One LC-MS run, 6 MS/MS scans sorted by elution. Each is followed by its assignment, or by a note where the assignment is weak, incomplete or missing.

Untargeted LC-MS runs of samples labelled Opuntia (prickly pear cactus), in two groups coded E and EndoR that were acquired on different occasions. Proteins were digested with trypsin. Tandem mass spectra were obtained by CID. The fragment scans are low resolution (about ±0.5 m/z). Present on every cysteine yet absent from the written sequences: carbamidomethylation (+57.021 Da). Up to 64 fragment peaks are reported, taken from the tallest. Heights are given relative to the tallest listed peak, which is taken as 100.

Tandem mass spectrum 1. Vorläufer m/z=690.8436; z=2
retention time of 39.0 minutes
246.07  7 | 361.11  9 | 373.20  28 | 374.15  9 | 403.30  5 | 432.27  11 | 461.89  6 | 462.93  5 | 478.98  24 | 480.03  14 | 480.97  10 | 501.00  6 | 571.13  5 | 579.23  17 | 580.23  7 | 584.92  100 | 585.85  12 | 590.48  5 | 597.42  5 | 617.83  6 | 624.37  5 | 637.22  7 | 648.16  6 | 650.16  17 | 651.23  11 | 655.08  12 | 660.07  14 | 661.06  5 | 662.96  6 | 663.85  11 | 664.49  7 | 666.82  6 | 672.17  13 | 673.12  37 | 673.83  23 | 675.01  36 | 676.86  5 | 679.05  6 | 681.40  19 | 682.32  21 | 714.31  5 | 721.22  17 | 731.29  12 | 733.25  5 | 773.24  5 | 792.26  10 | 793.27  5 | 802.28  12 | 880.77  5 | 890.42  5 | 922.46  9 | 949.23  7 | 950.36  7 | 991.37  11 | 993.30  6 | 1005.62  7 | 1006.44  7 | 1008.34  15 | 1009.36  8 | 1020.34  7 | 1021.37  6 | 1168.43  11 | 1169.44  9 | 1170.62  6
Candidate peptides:
#1 LVYN(+0.98)NQFQPEK - 85%
#2 LVYNN(+0.98)QFQPEK - 10%
The doubt is over which residue is modified.
Molecular formula: C63H93N15O20 | Bond coverage: 5 of 10 | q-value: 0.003
Assignments (best match): 584.92 y9++; 373.20 y3; 1008.34 b8; 991.37 b8-NH3; 1168.43 y9; 1169.44 y9 isotope; 374.15 y3 isotope; 1009.36 b8 isotope; 501.00 y4; 648.16 y5; 890.42 y7; 733.25 b6

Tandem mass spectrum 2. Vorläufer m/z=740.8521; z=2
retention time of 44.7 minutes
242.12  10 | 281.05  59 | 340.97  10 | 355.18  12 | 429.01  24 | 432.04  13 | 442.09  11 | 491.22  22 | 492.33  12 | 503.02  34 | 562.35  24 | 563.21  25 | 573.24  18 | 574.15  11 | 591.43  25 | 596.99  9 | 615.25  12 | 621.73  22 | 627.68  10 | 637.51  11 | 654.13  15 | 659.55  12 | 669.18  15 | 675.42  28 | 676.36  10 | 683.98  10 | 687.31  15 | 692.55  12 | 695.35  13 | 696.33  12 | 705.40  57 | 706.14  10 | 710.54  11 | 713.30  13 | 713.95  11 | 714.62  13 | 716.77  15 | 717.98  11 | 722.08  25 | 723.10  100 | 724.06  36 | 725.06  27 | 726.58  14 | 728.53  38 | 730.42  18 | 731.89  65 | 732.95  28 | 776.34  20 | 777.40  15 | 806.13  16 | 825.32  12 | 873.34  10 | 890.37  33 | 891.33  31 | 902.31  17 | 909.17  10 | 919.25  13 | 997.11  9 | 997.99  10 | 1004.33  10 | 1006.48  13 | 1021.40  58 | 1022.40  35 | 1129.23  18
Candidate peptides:
#1 SSN(+0.98)GLMNTLATDGAK - 90%
Molecular formula: C59H101N17O25S | Bond coverage: 6 of 14 | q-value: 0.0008
Assignments: 731.89 parent-H2O++; 1021.40 y10; 705.40 b7; 1022.40 y10 isotope; 890.37 y9; 675.42 y7; 563.21 a6; 591.43 b6; 562.35 y6; 491.22 y5; 776.34 y8; 573.24 b6-H2O; 902.31 b9-NH3; 687.31 b7-H2O; 919.25 b9; 442.09 b5-H2O; 676.36 y7 isotope

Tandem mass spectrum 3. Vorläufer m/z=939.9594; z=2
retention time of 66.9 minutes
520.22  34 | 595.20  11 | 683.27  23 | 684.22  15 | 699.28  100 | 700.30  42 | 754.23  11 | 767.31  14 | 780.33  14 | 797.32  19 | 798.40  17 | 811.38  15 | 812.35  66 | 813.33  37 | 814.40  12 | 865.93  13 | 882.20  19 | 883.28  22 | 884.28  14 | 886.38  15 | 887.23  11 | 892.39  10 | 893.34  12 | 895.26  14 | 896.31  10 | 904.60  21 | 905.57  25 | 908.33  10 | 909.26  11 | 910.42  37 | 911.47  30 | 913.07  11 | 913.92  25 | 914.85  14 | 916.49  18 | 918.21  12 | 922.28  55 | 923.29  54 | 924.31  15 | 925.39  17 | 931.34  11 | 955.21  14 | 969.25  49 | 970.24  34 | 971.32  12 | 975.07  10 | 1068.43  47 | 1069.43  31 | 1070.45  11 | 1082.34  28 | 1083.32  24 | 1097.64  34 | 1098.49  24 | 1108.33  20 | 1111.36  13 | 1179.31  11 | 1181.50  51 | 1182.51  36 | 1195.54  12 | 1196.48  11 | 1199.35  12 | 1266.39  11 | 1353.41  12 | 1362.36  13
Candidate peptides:
#1 INDEVLLLSDGN(+0.98)GDFTR - 85%
Molecular formula: C80H127N21O31 | Bond coverage: 7 of 16 | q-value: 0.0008
Assignments: 969.25 y9; 910.42 b8; 970.24 y9 isotope; 1082.34 y10; 1083.32 y10 isotope; 883.28 y16++; 882.20 y8; 797.32 b7; 767.31 y7; 780.33 b7-NH3; 1195.54 y11; 893.34 b8-NH3; 1196.48 y11 isotope; 595.20 y5; 892.39 b8-H2O

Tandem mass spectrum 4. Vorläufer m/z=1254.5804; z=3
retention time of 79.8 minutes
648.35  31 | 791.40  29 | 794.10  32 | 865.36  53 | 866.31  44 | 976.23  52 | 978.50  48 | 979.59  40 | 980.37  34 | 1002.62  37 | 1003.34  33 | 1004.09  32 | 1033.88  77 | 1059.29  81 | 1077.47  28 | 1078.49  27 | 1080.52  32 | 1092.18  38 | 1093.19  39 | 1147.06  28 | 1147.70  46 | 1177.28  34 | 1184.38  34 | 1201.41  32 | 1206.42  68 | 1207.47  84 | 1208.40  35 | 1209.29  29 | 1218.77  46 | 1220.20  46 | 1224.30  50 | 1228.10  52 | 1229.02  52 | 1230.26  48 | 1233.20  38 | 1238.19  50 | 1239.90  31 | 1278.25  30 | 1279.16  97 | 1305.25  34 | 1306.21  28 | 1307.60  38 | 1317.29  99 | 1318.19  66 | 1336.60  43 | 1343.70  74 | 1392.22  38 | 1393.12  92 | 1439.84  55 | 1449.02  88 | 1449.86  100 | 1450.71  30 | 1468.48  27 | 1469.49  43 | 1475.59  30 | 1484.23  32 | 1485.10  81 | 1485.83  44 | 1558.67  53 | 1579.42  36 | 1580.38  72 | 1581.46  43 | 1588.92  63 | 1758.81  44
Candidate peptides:
#1 LCHMTLSHDNTGPDPSWDVEYVEVIAFTDNAVK at M+1 - 35%
#2 LCHMTLSHDNTGPDPSWDVEYVEVIAFTDN(+0.98)AVK - 30%
#3 LCHMTLSHDN(+0.98)TGPDPSWDVEYVEVIAFTDNAVK - 10%
Assignments (best match): 1449.02 b25++; 1206.42 y11; 865.36 y8; 978.50 y9; 1392.22 b24++; 1002.62 y27+++; 1484.23 b26++; 794.10 y7; 1278.25 b22++; 1077.47 y10; 1147.06 b20++; 1468.48 y13

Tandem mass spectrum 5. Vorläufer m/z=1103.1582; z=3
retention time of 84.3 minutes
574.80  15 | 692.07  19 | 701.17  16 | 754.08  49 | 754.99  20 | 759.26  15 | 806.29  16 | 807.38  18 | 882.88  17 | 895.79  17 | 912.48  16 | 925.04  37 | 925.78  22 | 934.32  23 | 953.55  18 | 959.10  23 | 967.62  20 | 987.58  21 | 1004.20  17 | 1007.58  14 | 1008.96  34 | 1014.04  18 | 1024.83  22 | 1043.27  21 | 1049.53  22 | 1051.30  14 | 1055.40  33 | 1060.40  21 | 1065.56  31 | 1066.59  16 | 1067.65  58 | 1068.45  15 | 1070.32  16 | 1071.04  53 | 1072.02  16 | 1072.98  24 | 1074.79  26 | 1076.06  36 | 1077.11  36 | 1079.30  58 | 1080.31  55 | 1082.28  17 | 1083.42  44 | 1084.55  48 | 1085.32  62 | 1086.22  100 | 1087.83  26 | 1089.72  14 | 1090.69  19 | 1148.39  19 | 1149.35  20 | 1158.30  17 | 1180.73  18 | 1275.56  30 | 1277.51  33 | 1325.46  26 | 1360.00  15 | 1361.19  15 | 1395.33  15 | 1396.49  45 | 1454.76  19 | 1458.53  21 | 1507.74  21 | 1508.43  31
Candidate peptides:
#1 GPGGMPGGFPGGMPGGFPGGMPGGFPGGMPNVDFSK at M+1 - 50%
#2 GPGGMPGGFPGGMPGGFPGGMPGGFPGGMPN(+0.98)VDFSK - 5%
Deamidation and a 13C precursor both add about 1 Da.
Assignments (best match): 1071.04 b25-H2O++; 754.08 y15++; 925.04 y19++; 1055.40 y22++; 1275.56 y27++; 1458.53 b17; 1148.39 y11; 806.29 y7; 912.48 b11; 574.80 y11++; 1051.30 y10

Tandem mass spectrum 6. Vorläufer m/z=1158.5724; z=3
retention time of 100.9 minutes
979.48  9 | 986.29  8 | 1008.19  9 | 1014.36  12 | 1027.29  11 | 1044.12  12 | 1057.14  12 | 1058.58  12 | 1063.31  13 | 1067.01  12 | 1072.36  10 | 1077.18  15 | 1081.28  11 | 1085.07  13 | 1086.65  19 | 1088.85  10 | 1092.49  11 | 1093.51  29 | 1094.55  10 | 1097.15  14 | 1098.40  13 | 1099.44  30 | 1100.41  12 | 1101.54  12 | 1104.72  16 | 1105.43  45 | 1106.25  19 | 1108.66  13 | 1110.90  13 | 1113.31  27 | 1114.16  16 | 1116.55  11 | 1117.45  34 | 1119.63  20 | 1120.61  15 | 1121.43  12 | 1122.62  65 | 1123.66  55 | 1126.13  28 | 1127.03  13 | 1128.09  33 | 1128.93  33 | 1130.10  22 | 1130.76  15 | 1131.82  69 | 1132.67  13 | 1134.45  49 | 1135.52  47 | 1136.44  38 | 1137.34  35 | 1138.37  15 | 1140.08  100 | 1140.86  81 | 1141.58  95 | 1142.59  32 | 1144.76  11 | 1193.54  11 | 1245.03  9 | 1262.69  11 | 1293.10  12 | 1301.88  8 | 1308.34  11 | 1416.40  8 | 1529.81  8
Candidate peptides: none found